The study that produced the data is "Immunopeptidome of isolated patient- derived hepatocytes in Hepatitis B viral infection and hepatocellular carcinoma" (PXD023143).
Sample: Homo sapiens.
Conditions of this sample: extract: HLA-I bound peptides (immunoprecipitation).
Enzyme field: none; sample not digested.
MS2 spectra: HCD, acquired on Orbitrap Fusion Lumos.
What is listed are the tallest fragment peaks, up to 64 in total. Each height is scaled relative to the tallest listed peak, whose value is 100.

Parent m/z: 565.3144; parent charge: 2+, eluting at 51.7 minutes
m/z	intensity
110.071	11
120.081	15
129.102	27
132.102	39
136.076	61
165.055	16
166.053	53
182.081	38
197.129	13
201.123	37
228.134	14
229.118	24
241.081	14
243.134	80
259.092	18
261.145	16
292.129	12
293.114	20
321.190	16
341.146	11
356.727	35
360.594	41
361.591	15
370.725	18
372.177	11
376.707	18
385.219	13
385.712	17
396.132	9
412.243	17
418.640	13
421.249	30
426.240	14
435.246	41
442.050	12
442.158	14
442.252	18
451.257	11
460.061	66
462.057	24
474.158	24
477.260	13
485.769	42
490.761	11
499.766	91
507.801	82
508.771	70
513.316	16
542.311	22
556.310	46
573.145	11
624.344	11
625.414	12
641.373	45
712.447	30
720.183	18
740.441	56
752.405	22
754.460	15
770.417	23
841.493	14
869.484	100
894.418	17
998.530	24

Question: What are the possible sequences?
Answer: DLRKQVEEL (0.99)

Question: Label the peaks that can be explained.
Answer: 132.102 -> y1 | 201.123 -> a2 | 228.134 -> internal-QV | 229.118 -> b2 | 241.081 -> internal-EE-H2O | 243.134 -> y2-H2O | 259.092 -> internal-EE | 261.145 -> y2 | 321.190 -> b5 2+ | 370.725 -> b6 2+ | 372.177 -> y3-H2O | 385.219 -> b3 | 426.240 -> b7-H2O 2+ | 435.246 -> b7 2+ | 442.252 -> y7-H2O 2+ | 451.257 -> y7 2+ | 490.761 -> b8-H2O 2+ | 499.766 -> b8 2+ | 507.801 -> y8 2+ | 513.316 -> b4 | 556.310 -> parent-H2O 2+ | 624.344 -> b5-NH3 | 641.373 -> b5 | 712.447 -> a6 | 740.441 -> b6 | 841.493 -> a7 | 869.484 -> b7 | 998.530 -> b8

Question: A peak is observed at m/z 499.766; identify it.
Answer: The annotation at m/z 499.766 is b8 2+, which stands for the first 8 residues (DLRKQVEE), charge 2+.

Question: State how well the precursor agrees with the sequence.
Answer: Theory gives m/z 565.3142; the error is then +0.3 ppm.

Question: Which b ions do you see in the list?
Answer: b2, b3, b4, b5, b6, b7 and b8.

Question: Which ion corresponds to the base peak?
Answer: Ion b7 is the peak at m/z 869.484: the first 7 residues (DLRKQVE), charge 1+.